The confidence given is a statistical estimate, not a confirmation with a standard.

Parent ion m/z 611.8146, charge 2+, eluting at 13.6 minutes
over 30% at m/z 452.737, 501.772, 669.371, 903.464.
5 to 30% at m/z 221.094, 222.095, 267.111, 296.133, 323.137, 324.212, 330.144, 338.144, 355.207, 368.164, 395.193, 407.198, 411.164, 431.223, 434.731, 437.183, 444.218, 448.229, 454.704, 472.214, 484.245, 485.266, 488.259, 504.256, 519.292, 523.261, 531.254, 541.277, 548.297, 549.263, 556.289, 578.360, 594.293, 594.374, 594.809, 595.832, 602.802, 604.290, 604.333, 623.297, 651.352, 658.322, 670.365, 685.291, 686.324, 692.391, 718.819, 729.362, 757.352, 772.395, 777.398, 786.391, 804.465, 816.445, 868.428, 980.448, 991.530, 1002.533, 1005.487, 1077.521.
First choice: GYVSFGKEHAK
How sure: confident
Modifications: none
Calculated mass: 1221.6142 Da
Intensity explained: 37%
Backbone bonds with an ion: 7 of 10
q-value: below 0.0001
Observed mass: 1221.615 Da
Order taken from the database: G1-Y2, G6-K7, A10-K11
Fragment annotation: 355.207 y3; 484.245 y4; 669.371 y6; 816.445 y7; 903.464 y8; 1002.533 y9; 501.772 y9 2+; 221.094 b2; 407.198 b4; 868.428 b8; 1005.487 b9; 651.352 y6-H2O; 602.802 precursor-H2O 2+; 338.144 int. EHA

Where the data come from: Material from Flavobacterium sp. F52 was analysed. Conditions of this sample: strain: DSM2064 (UW101); material: whole cells; medium: minimal A medium with glucose. Digestion protease: trypsin. The instrument in this experiment was Orbitrap Fusion.